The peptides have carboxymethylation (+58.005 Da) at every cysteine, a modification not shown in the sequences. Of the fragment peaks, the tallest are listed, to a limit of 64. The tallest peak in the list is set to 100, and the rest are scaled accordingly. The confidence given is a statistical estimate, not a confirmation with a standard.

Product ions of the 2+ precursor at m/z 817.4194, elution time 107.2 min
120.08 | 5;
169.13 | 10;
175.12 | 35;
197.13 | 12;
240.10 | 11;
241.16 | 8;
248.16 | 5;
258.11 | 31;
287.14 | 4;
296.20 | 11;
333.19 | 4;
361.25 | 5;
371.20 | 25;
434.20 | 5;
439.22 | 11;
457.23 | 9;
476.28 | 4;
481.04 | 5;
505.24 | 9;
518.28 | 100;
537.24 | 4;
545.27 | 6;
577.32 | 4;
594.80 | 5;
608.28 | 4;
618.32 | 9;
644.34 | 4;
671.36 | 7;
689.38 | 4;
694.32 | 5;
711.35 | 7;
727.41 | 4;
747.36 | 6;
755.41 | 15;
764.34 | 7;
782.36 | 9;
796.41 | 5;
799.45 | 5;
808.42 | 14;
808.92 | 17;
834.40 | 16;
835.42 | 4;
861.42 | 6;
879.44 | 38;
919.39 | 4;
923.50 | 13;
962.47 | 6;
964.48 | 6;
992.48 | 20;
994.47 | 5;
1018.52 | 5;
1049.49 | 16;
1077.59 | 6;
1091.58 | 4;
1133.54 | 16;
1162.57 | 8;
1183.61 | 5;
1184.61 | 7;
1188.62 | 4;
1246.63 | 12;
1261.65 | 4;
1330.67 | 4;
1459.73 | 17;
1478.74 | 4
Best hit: [Formyl]-ASALIDRPAPYFER
Estimated probability: 0.70
Next best: AS[Formyl]ALIDRPAPYFER, probability 0.15
Organism: Homo sapiens
Peak labels (best match): 120.08 (imm(F)), 175.12 (y1), 240.10 (b3-H2O), 258.11 (b3), 287.14 (y2-NH3), 371.20 (b4), 434.20 (y3-NH3), 518.28 (y8 2+), 537.24 (int PYFE), 694.32 (y5-NH3), 711.35 (y5), 727.41 (a7), 755.41 (b7), 808.42 (precursor-H2O 2+), 808.92 (precursor-H2O 2+ M+1), 879.44 (y7), 923.50 (b9), 1018.52 (y8-NH3), 1133.54 (y9-NH3), 1183.61 (b11), 1246.63 (y10-NH3), 1459.73 (b13)

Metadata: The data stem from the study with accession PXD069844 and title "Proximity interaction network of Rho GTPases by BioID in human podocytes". The origin of the sample is Homo sapiens. Sample conditions: material: immortalized podocytes, streptavidin pulldown; treatment: BioID bait Rac1; genotype: wild type. For digestion, trypsin was used. Mass spectrometer: Orbitrap Fusion.